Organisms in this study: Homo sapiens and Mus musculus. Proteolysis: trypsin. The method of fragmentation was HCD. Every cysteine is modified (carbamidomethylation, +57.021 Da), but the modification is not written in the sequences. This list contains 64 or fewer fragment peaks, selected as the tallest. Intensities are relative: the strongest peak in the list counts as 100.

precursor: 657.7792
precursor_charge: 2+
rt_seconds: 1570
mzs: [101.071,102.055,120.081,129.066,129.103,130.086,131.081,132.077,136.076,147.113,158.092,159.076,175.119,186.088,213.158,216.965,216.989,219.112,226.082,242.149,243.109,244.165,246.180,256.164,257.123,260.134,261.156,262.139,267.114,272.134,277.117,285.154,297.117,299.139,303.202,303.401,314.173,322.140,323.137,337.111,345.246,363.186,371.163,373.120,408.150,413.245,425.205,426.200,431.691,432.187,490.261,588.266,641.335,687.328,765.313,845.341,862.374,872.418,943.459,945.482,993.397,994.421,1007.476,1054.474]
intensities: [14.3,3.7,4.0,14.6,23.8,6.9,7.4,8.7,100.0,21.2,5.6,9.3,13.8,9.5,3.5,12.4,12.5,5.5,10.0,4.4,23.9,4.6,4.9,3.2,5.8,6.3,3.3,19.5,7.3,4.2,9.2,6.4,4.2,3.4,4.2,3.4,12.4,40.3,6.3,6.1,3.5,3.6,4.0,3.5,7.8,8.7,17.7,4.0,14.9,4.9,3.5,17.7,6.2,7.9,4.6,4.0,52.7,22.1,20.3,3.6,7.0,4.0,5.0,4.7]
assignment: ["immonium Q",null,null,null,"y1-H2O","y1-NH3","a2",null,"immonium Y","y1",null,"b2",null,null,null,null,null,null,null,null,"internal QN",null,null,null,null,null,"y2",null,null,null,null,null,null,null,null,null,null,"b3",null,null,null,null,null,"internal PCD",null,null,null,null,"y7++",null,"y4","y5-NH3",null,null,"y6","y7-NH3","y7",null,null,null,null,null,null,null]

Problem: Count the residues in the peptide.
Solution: The peptide is 11 residues long.

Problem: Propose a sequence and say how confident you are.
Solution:
1. SAYMPCDTQNK: 99%

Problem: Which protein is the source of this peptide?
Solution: Dipeptidase 1 (Dpep1, P31428, Mus musculus), residues 82 to 92.

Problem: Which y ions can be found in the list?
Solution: y1, y2, y4, y6 and y7.